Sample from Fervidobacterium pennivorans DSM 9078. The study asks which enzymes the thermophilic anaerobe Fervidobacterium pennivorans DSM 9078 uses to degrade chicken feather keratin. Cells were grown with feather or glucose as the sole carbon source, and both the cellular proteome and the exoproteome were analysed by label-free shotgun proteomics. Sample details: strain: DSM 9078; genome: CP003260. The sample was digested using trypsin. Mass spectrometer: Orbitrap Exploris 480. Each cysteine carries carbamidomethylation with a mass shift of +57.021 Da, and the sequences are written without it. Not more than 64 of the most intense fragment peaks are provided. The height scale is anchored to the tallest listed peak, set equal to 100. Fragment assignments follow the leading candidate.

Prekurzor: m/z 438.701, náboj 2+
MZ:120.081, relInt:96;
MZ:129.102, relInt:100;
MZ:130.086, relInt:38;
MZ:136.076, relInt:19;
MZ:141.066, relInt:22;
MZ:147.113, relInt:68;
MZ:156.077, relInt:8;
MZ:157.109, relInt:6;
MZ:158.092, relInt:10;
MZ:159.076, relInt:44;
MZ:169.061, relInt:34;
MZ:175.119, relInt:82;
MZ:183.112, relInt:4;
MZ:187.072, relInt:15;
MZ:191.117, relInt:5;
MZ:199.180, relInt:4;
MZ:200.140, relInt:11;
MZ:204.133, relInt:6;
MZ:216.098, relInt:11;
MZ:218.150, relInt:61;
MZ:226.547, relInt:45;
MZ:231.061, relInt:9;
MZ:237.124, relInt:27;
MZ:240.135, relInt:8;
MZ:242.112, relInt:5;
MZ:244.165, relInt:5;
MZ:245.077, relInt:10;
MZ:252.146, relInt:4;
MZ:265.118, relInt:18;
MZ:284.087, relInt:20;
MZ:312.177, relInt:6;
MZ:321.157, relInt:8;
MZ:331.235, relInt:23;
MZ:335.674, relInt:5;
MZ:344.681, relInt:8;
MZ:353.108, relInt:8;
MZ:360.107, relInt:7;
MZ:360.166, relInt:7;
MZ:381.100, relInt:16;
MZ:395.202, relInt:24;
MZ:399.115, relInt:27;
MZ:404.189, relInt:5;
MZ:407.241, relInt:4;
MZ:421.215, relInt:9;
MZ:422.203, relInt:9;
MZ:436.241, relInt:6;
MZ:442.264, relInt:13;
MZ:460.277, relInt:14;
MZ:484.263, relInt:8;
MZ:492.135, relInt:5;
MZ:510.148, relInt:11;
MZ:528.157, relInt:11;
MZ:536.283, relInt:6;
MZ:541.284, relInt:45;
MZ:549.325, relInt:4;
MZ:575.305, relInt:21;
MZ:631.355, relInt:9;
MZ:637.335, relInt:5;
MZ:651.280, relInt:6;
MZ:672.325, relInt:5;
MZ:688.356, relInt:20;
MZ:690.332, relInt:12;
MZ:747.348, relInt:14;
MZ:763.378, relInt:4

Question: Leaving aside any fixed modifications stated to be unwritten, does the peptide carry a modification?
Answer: No, none.

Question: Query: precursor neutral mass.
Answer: First m/z − 1.00728, then × 2: 875.387 Da.

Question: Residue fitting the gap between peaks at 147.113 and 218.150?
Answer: Gap: 71.037 | Match: alanine (A) | Residue mass: 71.037

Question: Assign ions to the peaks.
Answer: 147.113 is y_1 +K; 218.150 is y_2 +A; 331.235 is y_3 +L; 460.277 is y_4 +E; 575.305 is y_5 +D; 690.332 is y_6 +D; 747.348 is y_7 +G; 187.072 is b_2 +EG; 129.102 is y_1-18; 130.086 is y_1-17; 200.140 is y_2-18; 442.264 is y_4-18; 672.325 is y_6-18; 169.061 is b_2-18; 284.087 is b_3-18; 399.115 is b_4-18; 528.157 is b_5-18; 159.076 is a_2; 360.107 is DDE internal

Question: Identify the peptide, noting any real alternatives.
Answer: {"EGDDELAK": "firm"}

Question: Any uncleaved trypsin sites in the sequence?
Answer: None were missed.

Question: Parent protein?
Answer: Transcriptional regulator with HTH domain and aminotransferase domain (Ferpe_0343, H9UAE1), residues 71 to 78.

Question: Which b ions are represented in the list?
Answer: b2.

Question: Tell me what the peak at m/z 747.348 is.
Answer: m/z 747.348: y_7, the last 7 residues (GDDELAK), charge 1+.